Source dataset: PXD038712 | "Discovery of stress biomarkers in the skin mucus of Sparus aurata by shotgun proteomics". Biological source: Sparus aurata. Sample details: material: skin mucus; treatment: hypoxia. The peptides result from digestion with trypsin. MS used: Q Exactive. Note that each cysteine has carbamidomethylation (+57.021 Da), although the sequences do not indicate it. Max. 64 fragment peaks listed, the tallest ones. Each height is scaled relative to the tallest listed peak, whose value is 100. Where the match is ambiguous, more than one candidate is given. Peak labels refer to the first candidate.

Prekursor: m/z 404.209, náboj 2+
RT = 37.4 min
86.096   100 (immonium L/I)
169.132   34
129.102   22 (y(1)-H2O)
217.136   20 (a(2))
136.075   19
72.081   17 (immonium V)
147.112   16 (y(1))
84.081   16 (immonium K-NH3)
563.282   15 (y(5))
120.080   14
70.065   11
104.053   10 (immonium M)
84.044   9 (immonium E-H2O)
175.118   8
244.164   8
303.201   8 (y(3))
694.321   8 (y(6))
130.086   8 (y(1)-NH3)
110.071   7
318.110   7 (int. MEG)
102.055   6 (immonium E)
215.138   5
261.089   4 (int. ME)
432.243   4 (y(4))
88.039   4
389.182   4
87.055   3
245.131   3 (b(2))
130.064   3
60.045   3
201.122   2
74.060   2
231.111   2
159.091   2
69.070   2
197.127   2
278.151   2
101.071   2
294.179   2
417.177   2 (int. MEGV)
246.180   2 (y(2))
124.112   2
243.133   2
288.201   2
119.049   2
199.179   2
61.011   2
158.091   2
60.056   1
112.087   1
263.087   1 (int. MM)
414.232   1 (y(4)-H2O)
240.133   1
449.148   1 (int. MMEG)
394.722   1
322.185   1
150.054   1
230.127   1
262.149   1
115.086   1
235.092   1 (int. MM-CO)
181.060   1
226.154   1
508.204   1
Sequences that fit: {"LMMEGVK": "99%"}
Chemical formula: C34H62N8O10S2
Monoisotopic mass: 806.4030 Da
Intensity explained: 62%
Cleavages seen: 6 of 6
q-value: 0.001
Neutral mass: 806.403 Da
Stretches of unproven order: none